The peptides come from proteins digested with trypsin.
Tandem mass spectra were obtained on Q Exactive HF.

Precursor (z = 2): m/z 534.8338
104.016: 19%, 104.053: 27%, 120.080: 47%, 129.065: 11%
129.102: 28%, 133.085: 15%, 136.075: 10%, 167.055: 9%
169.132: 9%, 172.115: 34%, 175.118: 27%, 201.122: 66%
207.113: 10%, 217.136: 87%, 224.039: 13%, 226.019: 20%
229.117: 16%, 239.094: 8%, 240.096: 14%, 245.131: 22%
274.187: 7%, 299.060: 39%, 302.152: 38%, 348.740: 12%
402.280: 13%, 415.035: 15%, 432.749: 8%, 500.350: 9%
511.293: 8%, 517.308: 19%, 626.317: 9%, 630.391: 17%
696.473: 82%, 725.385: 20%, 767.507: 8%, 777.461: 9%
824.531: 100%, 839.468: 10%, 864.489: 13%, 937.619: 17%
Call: MLGAPVLLVR, 0.99
Molecular formula: C49H89N13O11S; Precursor error: +0.5 ppm; Explained intensity: 48%; Cleavages seen: 7 of 9; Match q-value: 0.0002; Order not fixed by the main ion series: P5-V6
What each peak is: 175.118 = y(1); 274.187 = y(2); 500.350 = y(4); 696.473 = y(6); 348.740 = y(6)²⁺; 767.507 = y(7); 824.531 = y(8); 937.619 = y(9); 245.131 = b(2); 302.152 = b(3); 777.461 = b(8)-H2O; 217.136 = a(2); 129.065 = internal GA; 104.053 = immonium M
Another precursor seems to contribute: EQIKSLNNQFASFIDKVR (4+, m/z 535.04): 402.280 = y(3); 517.308 = y(4); 630.391 = y(5); 864.489 = y(7)